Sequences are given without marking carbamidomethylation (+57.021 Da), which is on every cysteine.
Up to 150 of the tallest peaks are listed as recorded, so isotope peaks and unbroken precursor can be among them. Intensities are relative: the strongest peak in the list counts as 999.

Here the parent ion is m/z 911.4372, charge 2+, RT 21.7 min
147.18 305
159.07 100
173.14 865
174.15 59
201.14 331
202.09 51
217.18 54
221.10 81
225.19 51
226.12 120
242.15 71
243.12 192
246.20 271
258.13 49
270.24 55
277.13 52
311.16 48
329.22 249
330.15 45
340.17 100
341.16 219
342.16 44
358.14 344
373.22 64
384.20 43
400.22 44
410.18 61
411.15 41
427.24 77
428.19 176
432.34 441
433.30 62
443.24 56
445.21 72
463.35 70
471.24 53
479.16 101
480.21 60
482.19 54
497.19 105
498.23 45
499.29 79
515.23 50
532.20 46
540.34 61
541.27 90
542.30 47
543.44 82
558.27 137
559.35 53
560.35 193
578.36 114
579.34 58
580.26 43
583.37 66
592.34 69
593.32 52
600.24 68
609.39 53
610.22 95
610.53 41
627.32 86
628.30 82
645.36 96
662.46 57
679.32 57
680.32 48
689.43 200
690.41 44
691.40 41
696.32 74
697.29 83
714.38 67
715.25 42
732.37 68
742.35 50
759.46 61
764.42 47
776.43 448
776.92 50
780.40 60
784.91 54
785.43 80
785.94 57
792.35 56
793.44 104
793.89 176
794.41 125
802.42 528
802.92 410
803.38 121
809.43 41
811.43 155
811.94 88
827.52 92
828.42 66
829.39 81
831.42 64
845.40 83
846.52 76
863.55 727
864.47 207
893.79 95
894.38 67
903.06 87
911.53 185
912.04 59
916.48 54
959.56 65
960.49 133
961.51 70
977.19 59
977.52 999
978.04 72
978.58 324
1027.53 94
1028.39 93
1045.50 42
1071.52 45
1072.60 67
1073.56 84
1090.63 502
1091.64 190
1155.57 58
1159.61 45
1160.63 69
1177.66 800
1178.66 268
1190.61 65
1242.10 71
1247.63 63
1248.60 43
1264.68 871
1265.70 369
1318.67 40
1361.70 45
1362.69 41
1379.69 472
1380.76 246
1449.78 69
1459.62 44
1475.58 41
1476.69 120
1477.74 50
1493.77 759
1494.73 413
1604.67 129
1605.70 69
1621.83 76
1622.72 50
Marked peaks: 147.18 [y1 +K], 246.20 [y2 +V], 432.34 [y3 +W], 560.35 [y4 +Q], 689.43 [y5 +E], 776.43 [y6 +S], 863.55 [y7 +S], 977.52 [y8 +N], 1090.63 [y9 +L], 1177.66 [y10 +S], 1264.68 [y11 +S], 1379.69 [y12 +D], 1493.77 [y13 +N], 1621.83 [y14 +Q], 811.43 [y14++], 201.14 [b2 +SI], 329.22 [b3 +Q], 443.24 [b4 +N], 558.27 [b5 +D], 645.36 [b6 +S], 732.37 [b7 +S], 845.40 [b8 +L], 543.44 [y4-NH3], 759.46 [y6-NH3], 960.49 [y8-NH3], 1072.60 [y9-H2O], 1073.56 [y9-NH3], 1159.61 [y10-H2O], 1160.63 [y10-NH3], 1247.63 [y11-NH3], 1361.70 [y12-H2O], 1476.69 [y13-NH3], 311.16 [b3-H2O], 540.34 [b5-H2O], 541.27 [b5-NH3], 627.32 [b6-H2O], 714.38 [b7-H2O], 827.52 [b8-H2O], 173.14 [a2], 159.07 [immonium W], 433.30 [y3 isotope], 559.35 [b5 isotope], 864.47 [y7 isotope], 961.51 [y8-NH3 isotope], 1091.64 [y9 isotope], 1178.66 [y10 isotope], 1248.60 [y11-NH3 isotope], 1265.70 [y11 isotope], 1380.76 [y12 isotope], 1477.74 [y13-NH3 isotope], 1494.73 [y13 isotope], 1622.72 [y14 isotope]
Best hit: SIQNDSSLNSSEQWVK
Conf.: near certain, 99%
Lower-ranked matches: n/a
Chemical formula: C76H120N22O30 | Bond coverage: 14 of 15 | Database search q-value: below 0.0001 | Species: Nitrosopumilus maritimus | Order not fixed by the main ion series: S1-I2

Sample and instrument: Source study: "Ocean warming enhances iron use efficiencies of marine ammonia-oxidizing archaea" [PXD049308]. Derived from Nitrosopumilus maritimus SCM1. The study asks how growth temperature and iron availability interact to shape iron requirements and iron use efficiency in the marine ammonia-oxidizing archaeon Nitrosopumilus maritimus SCM1. Cultures were grown at 23, 27 and 32 °C under low-iron (250 nM) and high-iron (1.25 µM) conditions, and whole-cell proteomes were compared. Conditions of this sample: strain: SCM1; material: whole cells; medium: trace metal clean medium with 1 mM ammonia. Digestion was done with trypsin. The instrument in this experiment was Orbitrap Fusion. MS2 resolution: low (0.5 m/z tolerance).